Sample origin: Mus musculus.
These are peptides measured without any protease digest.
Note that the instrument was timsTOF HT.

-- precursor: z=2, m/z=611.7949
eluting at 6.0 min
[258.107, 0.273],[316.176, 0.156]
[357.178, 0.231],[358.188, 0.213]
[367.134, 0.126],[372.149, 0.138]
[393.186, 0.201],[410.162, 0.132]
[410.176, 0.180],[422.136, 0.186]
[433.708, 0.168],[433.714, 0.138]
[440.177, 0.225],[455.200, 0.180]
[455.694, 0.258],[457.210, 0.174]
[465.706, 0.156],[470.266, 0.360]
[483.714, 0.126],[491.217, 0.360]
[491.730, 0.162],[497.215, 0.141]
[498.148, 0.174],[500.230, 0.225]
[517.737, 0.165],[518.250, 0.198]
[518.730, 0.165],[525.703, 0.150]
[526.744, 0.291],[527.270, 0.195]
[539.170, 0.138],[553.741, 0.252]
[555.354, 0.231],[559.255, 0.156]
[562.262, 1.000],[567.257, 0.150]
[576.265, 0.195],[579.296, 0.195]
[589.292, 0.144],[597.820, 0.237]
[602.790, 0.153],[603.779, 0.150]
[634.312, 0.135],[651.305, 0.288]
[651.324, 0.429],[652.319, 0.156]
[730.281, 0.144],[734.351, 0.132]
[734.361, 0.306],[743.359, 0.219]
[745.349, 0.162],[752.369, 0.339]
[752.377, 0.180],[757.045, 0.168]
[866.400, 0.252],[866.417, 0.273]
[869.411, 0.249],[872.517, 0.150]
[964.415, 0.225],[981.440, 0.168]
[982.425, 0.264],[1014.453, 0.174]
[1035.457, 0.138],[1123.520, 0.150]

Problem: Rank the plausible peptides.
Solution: VAADNTGSHTLH
Confidence: high

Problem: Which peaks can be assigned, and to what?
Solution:
562.262: y11²⁺
651.324: y6
491.217: y9²⁺
752.369: y7
734.361: y7-H2O
526.744: y10²⁺
258.107: internal AAD
866.417: y8
553.741: y11-NH3²⁺
357.178: b4
964.415: y9-NH3
433.708: y8²⁺
981.440: y9
517.737: y10-H2O²⁺
602.790: parent-H2O²⁺
1123.520: y11
372.149: internal AADN
1035.457: y10-NH3

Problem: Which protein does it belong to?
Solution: RELT-like protein 1 (Rell1, Q8K2J7), residues 27 to 38.

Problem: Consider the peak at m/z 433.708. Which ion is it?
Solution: mz=433.708; ion=y8²⁺; description=the last 8 residues (NTGSHTLH), charge 2+

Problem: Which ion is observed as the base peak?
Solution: The ion y11²⁺ accounts for m/z 562.262: the last 11 residues (AADNTGSHTLH), charge 2+.